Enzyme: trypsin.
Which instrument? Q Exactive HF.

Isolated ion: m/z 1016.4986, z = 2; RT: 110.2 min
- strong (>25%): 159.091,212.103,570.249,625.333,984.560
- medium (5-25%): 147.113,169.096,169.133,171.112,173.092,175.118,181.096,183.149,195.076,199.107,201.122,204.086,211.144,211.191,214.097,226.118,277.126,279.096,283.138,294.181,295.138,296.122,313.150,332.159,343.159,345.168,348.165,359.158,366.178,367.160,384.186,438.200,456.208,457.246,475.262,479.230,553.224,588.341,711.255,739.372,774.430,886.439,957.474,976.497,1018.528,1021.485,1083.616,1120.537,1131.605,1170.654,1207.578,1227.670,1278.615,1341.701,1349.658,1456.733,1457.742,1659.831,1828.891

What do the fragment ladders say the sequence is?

For precursor m/z 1016.4986 and charge 2+: neutral mass 2030.983 Da.

y series, C-terminal residue first, counted from water plus a proton (19.018):
y1 147.113: +128.095 = K
y2 294.181: +147.068 = F
y3 457.246: +163.065 = Y
y5 625.333: +168.087 = a gap (could be A + P, in either order)
y6 739.372: +114.039 = N
y7 886.439: +147.067 = F
y8 957.474: +71.035 = A
y9 1120.537: +163.063 = Y
y10 1207.578: +87.041 = S
y11 1278.615: +71.037 = A
y12 1349.658: +71.043 = A
Gap between the last y ion and the whole peptide (MH+): 682.33 = residues not identified by this step

In the b series, reading runs from the N-terminus and begins at a proton (1.007):
b2 212.103: +211.096 = a gap (could be N + P, in either order)
b3 313.150: +101.047 = T
b4 384.186: +71.036 = A
b? 570.249: +186.063 = a gap (could be W, or A + D, or E + G, in either order)

The complement of y 1349.658 lies 113.09 from b 570.249: L/I

Result: <211.096>TA<186.063>LAASYAFN<168.087>YFK, incomplete where a mass is shown. L = Leu or Ile.

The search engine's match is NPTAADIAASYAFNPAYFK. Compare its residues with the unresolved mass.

211.096 = NP (calculated 211.096)
186.063 = AD (calculated 186.064)
168.087 = PA (calculated 168.090)
Total: 2030.974 Da calculated, 2030.983 Da from the precursor.

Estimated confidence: very high
Annotation:
y1 147.113
PA internal 169.096
PT-CO internal 171.112
TA internal 173.092
PT-H2O internal 181.096
b2-NH3 195.076
PT internal 199.107
b2 212.103
NPA internal 283.138
y2 294.181
b3-H2O 295.138
b3-NH3 296.122
b3 313.150
PAY internal 332.159
TAAD internal 359.158
b4-H2O 366.178
b4-NH3 367.160
b4 384.186
b5-NH3 438.200
PTAAD internal 456.208
y3 457.246
PAYF internal 479.230
b6-NH3 553.224
b6 570.249
y5 625.333
y6 739.372
y7 886.439
y8 957.474
y9 1120.537
y10 1207.578
y11 1278.615
y12 1349.658